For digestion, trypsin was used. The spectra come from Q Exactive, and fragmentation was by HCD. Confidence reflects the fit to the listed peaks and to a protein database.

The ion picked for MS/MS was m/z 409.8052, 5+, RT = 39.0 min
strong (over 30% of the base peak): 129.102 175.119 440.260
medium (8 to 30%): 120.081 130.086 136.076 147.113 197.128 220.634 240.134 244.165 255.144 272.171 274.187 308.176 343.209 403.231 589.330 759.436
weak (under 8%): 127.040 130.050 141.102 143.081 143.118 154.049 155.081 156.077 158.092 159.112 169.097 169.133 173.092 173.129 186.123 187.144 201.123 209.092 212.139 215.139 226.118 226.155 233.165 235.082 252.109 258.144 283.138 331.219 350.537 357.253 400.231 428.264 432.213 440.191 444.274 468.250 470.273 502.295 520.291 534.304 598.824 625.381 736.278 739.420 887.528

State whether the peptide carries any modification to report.
Yes: oxidation on M2.

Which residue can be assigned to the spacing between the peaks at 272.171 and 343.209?
A residue mass of 71.037, that of alanine (A), matches the observed gap of 71.038.

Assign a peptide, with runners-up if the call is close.
SM(ox)KEDEIEAEKNGKPAPR
Match confidence: almost certain

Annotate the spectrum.
175.119 [y1 +R], 272.171 [y2 +P], 343.209 [y3 +A], 440.260 [y4 +P], 220.634 [y4++], 625.381 [y6 +GK], 739.420 [y7 +N], 534.304 [y10++ +AEK], 598.824 [y11++ +E], 736.278 [b6], 158.092 [y1-NH3], 255.144 [y2-NH3], 428.264 [int. KNGK]

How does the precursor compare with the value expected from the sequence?
Calculation gives m/z 409.8052, hence an error of 0.0 ppm.

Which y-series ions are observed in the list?
y1, y2, y3, y4, y6, y7, y10 and y11.

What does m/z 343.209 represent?
m/z 343.209 represents y3, namely the last 3 residues (APR), charge 1+.

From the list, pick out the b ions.
b6.